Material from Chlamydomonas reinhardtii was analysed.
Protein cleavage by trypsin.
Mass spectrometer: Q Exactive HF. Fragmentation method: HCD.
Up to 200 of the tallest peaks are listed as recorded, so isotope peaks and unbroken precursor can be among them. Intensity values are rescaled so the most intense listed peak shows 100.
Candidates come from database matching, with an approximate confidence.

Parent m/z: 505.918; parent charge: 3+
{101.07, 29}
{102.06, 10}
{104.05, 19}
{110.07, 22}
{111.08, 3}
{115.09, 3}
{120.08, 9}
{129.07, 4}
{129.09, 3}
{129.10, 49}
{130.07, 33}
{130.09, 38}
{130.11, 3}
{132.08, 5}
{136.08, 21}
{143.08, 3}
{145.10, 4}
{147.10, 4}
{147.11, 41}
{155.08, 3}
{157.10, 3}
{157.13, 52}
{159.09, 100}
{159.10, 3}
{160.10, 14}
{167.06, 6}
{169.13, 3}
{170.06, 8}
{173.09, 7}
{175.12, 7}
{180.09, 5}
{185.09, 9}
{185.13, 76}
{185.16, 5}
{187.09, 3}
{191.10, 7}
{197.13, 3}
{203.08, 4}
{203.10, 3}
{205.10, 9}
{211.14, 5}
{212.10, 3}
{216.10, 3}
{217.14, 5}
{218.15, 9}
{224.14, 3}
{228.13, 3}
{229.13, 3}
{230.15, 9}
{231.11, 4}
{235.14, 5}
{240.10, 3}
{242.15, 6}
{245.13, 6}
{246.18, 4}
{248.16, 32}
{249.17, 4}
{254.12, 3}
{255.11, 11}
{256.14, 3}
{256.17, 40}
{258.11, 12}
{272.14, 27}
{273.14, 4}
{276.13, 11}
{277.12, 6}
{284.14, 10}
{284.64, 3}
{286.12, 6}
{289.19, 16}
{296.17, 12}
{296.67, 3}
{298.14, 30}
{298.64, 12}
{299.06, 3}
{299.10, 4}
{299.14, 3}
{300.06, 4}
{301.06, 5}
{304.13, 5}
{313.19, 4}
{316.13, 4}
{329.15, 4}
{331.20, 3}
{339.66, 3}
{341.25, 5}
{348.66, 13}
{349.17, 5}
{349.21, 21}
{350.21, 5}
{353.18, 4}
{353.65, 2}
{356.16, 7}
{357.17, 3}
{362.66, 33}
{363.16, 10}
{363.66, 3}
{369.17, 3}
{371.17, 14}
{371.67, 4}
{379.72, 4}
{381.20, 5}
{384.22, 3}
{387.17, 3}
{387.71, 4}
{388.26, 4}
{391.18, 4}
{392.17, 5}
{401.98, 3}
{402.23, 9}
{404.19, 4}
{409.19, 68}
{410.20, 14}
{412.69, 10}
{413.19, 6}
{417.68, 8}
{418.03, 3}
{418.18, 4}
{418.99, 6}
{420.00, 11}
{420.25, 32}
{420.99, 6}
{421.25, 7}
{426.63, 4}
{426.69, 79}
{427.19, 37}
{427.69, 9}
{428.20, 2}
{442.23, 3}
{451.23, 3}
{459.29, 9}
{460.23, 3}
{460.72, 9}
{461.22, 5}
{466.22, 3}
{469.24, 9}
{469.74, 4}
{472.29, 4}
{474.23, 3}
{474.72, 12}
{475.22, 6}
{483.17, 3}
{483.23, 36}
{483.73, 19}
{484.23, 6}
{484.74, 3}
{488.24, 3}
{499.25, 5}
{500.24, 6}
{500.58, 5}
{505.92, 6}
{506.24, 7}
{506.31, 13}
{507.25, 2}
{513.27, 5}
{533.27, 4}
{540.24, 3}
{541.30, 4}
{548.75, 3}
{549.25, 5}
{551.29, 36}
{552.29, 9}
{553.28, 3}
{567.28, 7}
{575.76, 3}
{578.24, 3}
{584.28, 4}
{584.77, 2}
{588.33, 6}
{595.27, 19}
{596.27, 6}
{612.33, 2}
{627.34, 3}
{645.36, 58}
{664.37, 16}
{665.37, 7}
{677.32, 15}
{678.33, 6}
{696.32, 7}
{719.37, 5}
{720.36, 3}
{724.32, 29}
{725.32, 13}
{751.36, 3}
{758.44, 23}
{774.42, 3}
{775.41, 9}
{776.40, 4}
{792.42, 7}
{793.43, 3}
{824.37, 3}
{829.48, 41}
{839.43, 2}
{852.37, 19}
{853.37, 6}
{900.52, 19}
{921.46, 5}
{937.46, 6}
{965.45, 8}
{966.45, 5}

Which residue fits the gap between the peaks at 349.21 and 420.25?
For a gap of 71.04, the match is alanine (A), with residue mass 71.04.

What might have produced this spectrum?
DRHWEQLMATTK
Reliability: 0.99

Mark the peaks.
101.07 → imm Q
102.06 → imm E
104.05 → imm M
110.07 → imm H
111.08 → imm H isotope
129.10 → y1-H2O
130.09 → y1-NH3
130.11 → y1-H2O isotope
145.10 → int(AT-CO)
147.11 → y1
155.08 → int(AT-H2O)
159.09 → imm W
160.10 → imm W isotope
173.09 → int(AT)
185.09 → int(TT-H2O)
203.08 → int(MA)
203.10 → int(TT)
205.10 → b3++
217.14 → int(LM-CO)
230.15 → y2-H2O
240.10 → int(EQ-H2O)
242.15 → int(QL)
245.13 → int(LM)
248.16 → y2
249.17 → y2 isotope
254.12 → b2-H2O
255.11 → b2-NH3
258.11 → int(EQ)
272.14 → b2
273.14 → b2 isotope
286.12 → int(MAT-H2O)
298.14 → b4++
298.64 → b4++ isotope
304.13 → int(MAT)
316.13 → int(WE)
331.20 → y3-H2O
349.21 → y3
350.21 → y3 isotope
353.65 → b5-H2O++
362.66 → b5++
381.20 → a3
387.71 → y7-H2O++
391.18 → b3-H2O
392.17 → b3-NH3
402.23 → y4-H2O
409.19 → b3
410.20 → b3 isotope
417.68 → b6-H2O++
418.18 → b6-NH3++
420.25 → y4
421.25 → y4 isotope
426.69 → b6++
427.19 → b6++ isotope
427.69 → b6++ 2nd isotope
474.23 → b7-H2O++
474.72 → b7-NH3++
475.22 → b7-NH3++ isotope
483.23 → b7++
483.73 → b7++ isotope
484.23 → b7++ 2nd isotope
484.74 → b7++ 3rd isotope
500.24 → parent-NH3+++
500.58 → parent-NH3+++ isotope
505.92 → parent+++
533.27 → y5-H2O
540.24 → b8-NH3++
548.75 → b8++
551.29 → y5
552.29 → y5 isotope
553.28 → y5 2nd isotope
567.28 → a4
575.76 → b9-NH3++
584.28 → b9++
595.27 → b4
596.27 → b4 isotope
664.37 → y6
665.37 → y6 isotope
696.32 → a5
724.32 → b5
725.32 → b5 isotope
774.42 → y7-H2O
775.41 → y7-NH3
792.42 → y7
793.43 → y7 isotope
824.37 → a6
852.37 → b6
853.37 → b6 isotope
921.46 → y8
937.46 → a7
965.45 → b7
966.45 → b7 isotope

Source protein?
Dynein alpha chain, flagellar outer arm (ODA11, Q39610), residues 1231 to 1242; the same sequence is also encoded elsewhere (other genes: 1).

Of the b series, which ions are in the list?
b2, b3, b4, b5, b6, b7, b8 and b9.

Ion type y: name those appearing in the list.
y1, y2, y3, y4, y5, y6, y7 and y8.

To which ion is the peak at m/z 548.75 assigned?
The ion b8++ accounts for m/z 548.75: the first 8 residues (DRHWEQLM), charge 2+.